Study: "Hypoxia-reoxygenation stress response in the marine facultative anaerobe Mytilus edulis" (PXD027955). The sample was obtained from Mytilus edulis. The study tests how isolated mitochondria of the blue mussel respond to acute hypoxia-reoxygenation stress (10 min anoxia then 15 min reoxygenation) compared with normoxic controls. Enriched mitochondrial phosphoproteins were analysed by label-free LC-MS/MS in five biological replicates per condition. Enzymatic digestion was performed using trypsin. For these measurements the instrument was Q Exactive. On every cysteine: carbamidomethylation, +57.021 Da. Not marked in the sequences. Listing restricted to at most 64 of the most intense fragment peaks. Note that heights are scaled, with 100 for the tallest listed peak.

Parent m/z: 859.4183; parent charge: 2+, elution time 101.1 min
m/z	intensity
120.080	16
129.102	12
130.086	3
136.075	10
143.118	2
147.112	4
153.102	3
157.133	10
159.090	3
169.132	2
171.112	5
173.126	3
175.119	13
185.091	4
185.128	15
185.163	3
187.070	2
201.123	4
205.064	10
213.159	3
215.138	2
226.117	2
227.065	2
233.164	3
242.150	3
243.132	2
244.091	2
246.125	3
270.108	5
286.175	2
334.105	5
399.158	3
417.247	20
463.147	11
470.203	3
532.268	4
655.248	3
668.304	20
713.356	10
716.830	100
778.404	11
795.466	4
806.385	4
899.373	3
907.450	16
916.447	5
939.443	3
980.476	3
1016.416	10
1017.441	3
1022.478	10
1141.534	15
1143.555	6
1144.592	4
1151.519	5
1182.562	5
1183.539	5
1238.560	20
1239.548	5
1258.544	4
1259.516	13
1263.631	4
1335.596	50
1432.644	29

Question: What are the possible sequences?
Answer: ALTPPSEDEFVDLER
Probability correct: 99%
Close rivals: none close

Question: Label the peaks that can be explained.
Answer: y12++ (716.830); y11 (1335.596); y12 (1432.644); y10 (1238.560); y11++ (668.304); y3 (417.247); immonium F (120.080); y7 (907.450); b2 (185.128); y1 (175.119); y6 (778.404); y8 (1022.478); a2 (157.133); y9 (1151.519); y4 (532.268); int PS (185.091); int LT (215.138); int LE (243.132); b3 (286.175)

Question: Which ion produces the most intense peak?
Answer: m/z: 716.830 | Ion: y12++ | Description: the last 12 residues (PPSEDEFVDLER), charge 2+